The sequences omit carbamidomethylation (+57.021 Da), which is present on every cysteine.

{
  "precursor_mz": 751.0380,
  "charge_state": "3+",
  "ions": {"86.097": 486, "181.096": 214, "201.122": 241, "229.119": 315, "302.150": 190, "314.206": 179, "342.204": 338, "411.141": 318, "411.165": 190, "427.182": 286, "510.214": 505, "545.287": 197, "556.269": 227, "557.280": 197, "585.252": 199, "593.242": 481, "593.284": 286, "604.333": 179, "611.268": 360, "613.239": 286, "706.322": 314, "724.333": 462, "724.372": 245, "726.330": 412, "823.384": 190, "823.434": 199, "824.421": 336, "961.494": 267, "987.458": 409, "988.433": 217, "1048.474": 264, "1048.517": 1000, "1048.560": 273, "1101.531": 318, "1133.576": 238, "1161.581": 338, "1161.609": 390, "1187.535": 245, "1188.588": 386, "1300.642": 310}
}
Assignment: (ac)-AHCVTLVQLSISCDHLIDK
Assignment confidence: 0.90
Mods: acetylation on the N-terminus
Elemental formula: C96H159N27O31S2
Monoisotopic mass: 2250.1137 Da
Error: -9.5 ppm
Backbone bonds with an ion: 6 of 18
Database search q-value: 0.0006
Measured neutral mass: 2250.092 Da
Fragment ions: Imm-L/I = 86.097, VTL internal = 314.206, b3 = 411.141, b4 = 510.214, b5-H2O = 593.242, b5 = 611.268, b6-H2O = 706.322, b6 = 724.333, y8 = 987.458, b10-H2O = 1133.576, y11 = 1300.642

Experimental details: Sample from Homo sapiens. Experimental condition: strain: induced pluripotent stem cell line 606A1, passage 46; material: cell lysate. Peptides were generated by digestion with trypsin. The mass spectrometer used for acquisition was TripleTOF 5600.